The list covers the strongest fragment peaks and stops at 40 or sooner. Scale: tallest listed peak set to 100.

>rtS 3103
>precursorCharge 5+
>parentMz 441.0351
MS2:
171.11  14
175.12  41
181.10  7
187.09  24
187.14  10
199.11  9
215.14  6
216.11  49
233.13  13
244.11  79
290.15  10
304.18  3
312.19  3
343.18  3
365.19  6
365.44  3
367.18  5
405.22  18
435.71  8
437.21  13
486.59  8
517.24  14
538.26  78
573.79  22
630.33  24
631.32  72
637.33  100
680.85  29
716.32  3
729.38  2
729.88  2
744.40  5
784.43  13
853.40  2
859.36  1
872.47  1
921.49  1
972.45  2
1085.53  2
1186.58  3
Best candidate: RFTPEIPTLLYHGTREDR
Confidence: 0.99
Next best: none close
Modified residues: none; Theoretical neutral mass: 2200.1389 Da; Bond coverage: 12 of 17; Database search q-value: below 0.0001; Protein's organism: Mus musculus; Measured neutral mass: 2200.139 Da
Peak identities: b5 at 631.32 | y1 at 175.12 | y11(2+) at 680.85 | y10(2+) at 630.33 | y9(2+) at 573.79 | b3 at 405.22 | y8(2+) at 517.24 | y2 at 290.15 | y12(3+) at 486.59 | y7(2+) at 435.71 | b6 at 744.40 | y6(2+) at 367.18 | internal IPT at 312.19 | b2 at 304.18 | y12(2+) M+1 at 729.88 | y7-NH3 at 853.40 | y12(2+) at 729.38

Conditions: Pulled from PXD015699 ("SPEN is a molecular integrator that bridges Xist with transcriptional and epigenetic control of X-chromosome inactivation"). Organism(s): Mus musculus. The study asks how the Xist-binding protein SPEN mediates gene silencing during X-chromosome loss of activity in mouse embryos and embryonic stem cells. Proteomics after GFP-trap pull-down from nuclear extracts was used to identify protein partners of SPEN's SPOC domain. The protein sample was treated with trypsin for digestion. These are HCD spectra acquired on Q Exactive HF-X.